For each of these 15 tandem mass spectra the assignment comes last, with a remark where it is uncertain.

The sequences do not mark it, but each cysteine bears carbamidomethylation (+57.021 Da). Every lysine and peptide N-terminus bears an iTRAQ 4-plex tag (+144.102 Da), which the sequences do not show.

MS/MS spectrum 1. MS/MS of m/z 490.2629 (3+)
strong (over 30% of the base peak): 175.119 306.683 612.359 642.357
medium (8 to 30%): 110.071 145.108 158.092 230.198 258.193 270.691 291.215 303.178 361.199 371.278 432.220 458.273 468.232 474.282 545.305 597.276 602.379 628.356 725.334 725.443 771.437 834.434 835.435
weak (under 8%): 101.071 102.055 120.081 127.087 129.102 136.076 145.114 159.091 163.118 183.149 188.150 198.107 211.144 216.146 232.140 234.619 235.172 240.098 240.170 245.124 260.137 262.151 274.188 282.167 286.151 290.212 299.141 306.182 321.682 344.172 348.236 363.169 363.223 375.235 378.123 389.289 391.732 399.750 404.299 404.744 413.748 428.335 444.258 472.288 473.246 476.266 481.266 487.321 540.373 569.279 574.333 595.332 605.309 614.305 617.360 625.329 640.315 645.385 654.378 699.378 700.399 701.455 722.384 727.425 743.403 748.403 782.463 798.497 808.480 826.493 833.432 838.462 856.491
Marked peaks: none made
Putative peptide: unidentified

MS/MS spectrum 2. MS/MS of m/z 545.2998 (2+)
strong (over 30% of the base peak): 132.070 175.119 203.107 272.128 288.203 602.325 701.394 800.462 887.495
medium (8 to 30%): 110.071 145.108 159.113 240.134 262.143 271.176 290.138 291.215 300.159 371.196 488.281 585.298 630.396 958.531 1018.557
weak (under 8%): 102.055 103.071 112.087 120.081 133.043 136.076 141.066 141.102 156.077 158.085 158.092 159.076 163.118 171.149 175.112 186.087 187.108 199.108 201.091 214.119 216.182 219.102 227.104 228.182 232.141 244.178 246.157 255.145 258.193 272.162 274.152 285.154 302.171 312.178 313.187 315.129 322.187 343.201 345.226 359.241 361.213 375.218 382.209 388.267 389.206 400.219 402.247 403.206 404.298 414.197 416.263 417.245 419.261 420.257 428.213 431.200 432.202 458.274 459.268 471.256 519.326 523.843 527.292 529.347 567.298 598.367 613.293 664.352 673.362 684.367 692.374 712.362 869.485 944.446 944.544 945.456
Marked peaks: none made
Putative peptide: no reliable match

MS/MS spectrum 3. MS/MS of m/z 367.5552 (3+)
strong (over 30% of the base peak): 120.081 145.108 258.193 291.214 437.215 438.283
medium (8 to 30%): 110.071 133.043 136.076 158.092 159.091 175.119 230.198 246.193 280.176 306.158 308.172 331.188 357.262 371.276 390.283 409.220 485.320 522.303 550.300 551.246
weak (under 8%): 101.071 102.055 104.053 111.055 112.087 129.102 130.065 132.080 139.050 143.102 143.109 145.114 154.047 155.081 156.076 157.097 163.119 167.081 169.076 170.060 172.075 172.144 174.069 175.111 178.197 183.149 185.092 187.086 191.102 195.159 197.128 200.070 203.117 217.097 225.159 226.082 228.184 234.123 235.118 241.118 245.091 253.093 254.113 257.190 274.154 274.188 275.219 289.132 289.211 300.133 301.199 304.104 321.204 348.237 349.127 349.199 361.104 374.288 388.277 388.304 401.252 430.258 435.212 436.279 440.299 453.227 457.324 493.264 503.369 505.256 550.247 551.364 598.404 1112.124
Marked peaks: none made
Putative peptide: no reliable match

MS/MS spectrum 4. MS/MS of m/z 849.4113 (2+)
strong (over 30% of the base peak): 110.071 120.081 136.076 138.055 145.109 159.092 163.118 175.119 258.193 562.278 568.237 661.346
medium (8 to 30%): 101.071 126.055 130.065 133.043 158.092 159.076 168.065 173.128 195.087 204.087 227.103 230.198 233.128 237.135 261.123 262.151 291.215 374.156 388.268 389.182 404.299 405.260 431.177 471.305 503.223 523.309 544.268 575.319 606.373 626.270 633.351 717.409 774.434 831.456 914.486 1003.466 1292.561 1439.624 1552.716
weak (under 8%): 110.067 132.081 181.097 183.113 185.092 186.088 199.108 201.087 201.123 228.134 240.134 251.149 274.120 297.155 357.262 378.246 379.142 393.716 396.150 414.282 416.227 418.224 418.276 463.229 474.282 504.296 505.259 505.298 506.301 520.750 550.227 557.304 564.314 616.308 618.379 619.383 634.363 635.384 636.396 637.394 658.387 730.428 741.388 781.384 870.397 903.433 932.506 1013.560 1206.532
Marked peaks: none made
Putative peptide: unassigned

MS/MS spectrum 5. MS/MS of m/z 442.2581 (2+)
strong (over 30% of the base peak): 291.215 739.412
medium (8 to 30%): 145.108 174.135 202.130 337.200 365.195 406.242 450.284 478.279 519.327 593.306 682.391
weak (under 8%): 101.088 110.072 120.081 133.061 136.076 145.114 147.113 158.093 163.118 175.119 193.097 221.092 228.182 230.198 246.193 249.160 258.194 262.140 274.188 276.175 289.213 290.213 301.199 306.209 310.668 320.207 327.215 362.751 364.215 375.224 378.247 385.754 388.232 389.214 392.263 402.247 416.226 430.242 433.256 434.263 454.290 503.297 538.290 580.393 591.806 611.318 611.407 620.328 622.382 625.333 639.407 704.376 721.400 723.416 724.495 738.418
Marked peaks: none made
Putative peptide: unknown

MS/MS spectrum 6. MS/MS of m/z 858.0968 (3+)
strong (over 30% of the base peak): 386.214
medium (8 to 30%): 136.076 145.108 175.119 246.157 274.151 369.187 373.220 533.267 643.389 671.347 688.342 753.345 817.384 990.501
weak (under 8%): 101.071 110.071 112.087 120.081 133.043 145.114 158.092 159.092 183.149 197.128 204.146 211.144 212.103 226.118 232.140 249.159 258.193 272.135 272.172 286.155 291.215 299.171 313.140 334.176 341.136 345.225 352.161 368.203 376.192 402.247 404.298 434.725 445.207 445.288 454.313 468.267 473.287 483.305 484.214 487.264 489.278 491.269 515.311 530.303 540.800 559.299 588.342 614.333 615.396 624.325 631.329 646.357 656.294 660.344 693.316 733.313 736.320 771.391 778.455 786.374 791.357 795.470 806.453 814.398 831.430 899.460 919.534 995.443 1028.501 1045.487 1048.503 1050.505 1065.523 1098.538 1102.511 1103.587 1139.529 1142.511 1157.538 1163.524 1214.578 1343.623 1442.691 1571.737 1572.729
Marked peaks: 175.119: y1 | 145.108: tag ion | 136.076: Imm-Y | 533.267: y9²⁺ | 643.389: b5 | 990.501: y8-H2O | 806.453: b6 | 530.303: b4 | 345.225: b2 | 232.140: b1 | 272.172: y2 | 158.092: y1-NH3 | 791.357: y6-NH3 | 1048.503: y9-NH3 | 473.287: b3 | 1050.505: y18²⁺ | 615.396: a5 | 919.534: b7 | 204.146: a1 | 1065.523: y9 | 133.043: Imm-C(cam) | 1163.524: y10-NH3 | 299.171: internal LQG | 778.455: a6 | 468.267: y4-NH3 | 112.087: Imm-R-NH3 | 101.071: Imm-Q | 334.176: internal GLY | 445.288: a3 | 631.329: y5-NH3
Putative peptide: SLQGLYLLCEADGTVCYGRPR
Estimated probability: 0.98
Not ruled out: none in contention

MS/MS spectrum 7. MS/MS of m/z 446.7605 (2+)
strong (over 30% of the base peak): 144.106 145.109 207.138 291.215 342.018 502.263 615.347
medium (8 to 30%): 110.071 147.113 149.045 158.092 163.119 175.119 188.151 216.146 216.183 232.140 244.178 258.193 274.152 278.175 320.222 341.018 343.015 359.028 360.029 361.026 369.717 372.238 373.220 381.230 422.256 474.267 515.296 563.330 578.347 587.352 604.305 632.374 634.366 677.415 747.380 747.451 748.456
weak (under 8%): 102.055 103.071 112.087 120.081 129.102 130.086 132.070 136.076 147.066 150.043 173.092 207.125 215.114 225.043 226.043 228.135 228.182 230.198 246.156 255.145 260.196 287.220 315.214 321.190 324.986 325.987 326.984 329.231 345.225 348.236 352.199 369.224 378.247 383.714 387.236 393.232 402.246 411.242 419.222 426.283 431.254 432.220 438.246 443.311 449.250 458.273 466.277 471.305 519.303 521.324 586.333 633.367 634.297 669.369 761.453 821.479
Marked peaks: none made
Putative peptide: unidentified

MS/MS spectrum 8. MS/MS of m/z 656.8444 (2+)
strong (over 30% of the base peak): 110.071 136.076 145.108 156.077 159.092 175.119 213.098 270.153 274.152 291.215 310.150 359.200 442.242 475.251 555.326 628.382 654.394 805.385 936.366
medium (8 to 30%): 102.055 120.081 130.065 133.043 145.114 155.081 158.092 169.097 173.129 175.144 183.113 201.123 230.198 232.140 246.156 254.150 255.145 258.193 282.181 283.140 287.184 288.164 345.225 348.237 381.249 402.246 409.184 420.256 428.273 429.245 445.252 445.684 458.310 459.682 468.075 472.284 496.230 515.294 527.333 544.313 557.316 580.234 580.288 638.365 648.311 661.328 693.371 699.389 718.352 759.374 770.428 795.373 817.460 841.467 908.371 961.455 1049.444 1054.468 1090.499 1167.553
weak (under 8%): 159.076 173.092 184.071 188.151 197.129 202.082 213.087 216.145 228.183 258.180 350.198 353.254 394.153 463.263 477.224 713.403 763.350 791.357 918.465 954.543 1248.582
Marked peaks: none made
Putative peptide: none found

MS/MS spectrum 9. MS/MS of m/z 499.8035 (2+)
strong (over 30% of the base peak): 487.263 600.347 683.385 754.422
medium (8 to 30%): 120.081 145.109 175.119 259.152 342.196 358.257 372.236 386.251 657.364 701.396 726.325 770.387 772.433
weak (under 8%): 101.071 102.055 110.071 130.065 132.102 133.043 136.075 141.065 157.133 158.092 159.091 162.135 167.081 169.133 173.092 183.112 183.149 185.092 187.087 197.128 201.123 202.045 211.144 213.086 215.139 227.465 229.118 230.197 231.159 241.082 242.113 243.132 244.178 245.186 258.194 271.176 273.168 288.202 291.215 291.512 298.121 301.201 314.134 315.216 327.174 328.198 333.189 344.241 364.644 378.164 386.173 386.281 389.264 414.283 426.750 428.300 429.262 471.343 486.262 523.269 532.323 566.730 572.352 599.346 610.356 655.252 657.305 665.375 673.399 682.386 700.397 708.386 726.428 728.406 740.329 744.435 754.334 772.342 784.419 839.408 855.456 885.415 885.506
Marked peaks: none made
Putative peptide: no confident match

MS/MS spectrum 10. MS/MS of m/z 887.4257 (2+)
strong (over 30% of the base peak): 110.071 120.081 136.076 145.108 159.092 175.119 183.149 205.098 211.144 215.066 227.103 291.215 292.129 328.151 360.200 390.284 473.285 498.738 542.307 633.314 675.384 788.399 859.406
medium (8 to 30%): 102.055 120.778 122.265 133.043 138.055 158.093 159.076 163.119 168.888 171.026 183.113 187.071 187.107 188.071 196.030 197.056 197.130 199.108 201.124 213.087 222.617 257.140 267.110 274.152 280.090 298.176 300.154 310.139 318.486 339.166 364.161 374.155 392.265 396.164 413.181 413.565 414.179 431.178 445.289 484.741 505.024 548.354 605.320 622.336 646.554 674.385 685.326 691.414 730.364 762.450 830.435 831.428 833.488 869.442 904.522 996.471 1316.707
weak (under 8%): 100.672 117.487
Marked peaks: none made
Putative peptide: no confident match

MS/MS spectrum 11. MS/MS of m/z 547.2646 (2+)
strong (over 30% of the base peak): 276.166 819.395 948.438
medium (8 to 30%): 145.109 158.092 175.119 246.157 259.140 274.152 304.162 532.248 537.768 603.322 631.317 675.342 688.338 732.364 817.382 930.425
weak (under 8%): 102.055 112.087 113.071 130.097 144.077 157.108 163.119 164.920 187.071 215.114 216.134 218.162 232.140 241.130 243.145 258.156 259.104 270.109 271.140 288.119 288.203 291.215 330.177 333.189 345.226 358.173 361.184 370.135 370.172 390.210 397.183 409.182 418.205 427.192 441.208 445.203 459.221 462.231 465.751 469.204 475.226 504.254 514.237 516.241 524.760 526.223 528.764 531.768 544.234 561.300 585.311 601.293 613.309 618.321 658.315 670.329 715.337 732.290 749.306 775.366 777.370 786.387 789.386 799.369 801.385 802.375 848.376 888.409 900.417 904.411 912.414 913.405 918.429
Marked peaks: 175.119: y1 | 246.157: b1 | 145.109: tag ion | 675.342: b5 | 304.162: y2 | 158.092: y1-NH3 | 561.300: b4 | 848.376: y7 | 112.087: Imm-R-NH3 | 749.306: y6 | 102.055: Imm-E | 218.162: a1 | 658.315: b5-NH3 | 157.108: y1-H2O | 345.226: b2
Putative peptide: TVSENDER
Estimated probability: 0.75
Not ruled out: none in contention

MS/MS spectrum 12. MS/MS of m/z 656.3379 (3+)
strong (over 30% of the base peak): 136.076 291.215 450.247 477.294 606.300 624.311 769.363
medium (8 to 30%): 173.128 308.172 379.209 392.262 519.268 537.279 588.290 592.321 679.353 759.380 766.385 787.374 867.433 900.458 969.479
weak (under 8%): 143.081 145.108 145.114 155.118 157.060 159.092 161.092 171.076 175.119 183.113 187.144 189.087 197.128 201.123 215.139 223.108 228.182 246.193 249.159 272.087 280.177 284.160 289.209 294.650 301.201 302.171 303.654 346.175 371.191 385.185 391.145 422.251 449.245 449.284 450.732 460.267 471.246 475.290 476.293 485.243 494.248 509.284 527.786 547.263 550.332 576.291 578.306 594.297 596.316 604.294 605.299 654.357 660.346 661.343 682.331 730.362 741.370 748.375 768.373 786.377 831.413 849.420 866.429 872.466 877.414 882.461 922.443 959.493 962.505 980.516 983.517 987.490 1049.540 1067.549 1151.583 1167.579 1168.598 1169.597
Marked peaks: none made
Putative peptide: not identified

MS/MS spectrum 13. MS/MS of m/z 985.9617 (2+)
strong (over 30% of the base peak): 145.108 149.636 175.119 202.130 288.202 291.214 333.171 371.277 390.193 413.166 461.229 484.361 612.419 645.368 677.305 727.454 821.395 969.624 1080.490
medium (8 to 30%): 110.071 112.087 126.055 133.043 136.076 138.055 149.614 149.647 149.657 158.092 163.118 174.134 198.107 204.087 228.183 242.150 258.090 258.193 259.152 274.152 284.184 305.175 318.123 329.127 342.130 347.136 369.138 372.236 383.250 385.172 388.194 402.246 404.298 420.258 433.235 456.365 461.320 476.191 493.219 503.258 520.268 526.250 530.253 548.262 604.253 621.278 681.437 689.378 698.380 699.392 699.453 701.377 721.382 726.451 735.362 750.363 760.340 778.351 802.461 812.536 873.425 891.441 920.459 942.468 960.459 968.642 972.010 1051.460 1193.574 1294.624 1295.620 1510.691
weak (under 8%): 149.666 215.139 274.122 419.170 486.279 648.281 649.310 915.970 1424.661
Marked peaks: none made
Putative peptide: unassigned

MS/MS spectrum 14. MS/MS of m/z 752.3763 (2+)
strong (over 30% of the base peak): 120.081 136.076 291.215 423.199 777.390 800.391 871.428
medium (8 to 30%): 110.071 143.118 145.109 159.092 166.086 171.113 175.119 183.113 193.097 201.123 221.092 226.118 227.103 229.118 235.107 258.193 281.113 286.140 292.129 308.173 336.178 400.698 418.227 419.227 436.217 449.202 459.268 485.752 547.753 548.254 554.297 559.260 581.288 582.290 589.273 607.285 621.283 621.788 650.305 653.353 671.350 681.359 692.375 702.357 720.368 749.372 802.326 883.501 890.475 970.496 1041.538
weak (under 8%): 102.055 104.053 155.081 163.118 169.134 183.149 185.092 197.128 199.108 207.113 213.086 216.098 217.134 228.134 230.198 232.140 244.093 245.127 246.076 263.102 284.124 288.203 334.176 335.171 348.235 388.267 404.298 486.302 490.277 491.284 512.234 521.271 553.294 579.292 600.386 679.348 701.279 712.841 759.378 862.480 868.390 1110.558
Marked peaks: none made
Putative peptide: no peptide assigned

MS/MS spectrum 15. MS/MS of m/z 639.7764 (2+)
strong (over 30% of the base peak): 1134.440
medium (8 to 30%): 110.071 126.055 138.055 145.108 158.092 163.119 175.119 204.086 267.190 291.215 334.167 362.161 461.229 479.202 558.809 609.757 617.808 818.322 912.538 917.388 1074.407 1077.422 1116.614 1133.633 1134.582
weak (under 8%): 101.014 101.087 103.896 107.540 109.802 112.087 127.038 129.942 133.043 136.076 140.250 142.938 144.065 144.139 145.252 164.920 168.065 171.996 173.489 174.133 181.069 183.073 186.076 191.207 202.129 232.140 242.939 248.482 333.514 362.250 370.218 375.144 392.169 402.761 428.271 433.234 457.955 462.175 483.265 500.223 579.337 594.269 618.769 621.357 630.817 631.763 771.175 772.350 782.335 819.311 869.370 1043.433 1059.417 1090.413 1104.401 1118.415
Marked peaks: none made
Putative peptide: not identified

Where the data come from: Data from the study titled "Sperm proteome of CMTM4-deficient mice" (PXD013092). Sample from Mus musculus. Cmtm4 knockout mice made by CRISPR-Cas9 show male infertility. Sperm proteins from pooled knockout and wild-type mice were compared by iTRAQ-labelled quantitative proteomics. Recorded for this sample: material: sperm; itraq mix: Cmtm4 knockout and wild type. The protease used was trypsin. Instrument for these spectra: Q Exactive.